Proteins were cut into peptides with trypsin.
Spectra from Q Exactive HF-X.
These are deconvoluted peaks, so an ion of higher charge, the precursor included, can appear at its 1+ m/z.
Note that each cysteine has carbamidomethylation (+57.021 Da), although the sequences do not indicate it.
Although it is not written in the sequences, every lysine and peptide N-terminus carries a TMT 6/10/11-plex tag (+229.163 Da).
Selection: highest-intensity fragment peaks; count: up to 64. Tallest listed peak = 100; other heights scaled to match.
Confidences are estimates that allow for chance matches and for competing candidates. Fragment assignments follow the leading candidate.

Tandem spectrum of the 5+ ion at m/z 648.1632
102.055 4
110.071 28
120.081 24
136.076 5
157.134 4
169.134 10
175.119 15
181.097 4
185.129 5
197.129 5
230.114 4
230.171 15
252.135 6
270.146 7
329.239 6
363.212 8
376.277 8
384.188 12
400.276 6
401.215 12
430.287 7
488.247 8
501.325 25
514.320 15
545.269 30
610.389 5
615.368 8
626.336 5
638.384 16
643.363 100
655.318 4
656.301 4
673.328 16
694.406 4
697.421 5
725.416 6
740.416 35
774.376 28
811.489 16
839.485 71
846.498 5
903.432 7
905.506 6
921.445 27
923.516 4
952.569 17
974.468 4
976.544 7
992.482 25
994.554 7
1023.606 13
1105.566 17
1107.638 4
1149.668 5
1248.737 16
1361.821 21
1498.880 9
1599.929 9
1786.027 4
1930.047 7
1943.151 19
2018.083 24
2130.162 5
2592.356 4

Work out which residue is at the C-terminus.
Lysine, i.e. K.

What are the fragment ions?
102.055 imm E, 110.071 imm H, 120.081 imm F, 230.171 intact tag, 252.135 internal-PTA-H2O, 270.146 internal-PTA, 363.212 b5^2+, 376.277 y1, 430.287 b2, 501.325 b3, 610.389 a4, 638.384 b4, 697.421 a5, 725.416 b5, 846.498 y5, 905.506 b7-H2O, 923.516 b7, 976.544 b8-H2O, 994.554 b8, 1107.638 b9, 1149.668 y7, 1248.737 y8, 1361.821 y9, 1498.880 y10, 1599.929 y11, 1930.047 y15, 2130.162 y17

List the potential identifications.
TVAHSPTALISGGTDTHLVFRPLMEK
Confidence: high
Close rivals: -

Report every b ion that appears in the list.
b2, b3, b4, b5, b7, b8 and b9.

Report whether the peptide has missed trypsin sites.
No.

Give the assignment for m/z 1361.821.
The ion y9 accounts for m/z 1361.821: the last 9 residues (LVFRPLMEK), charge 1+.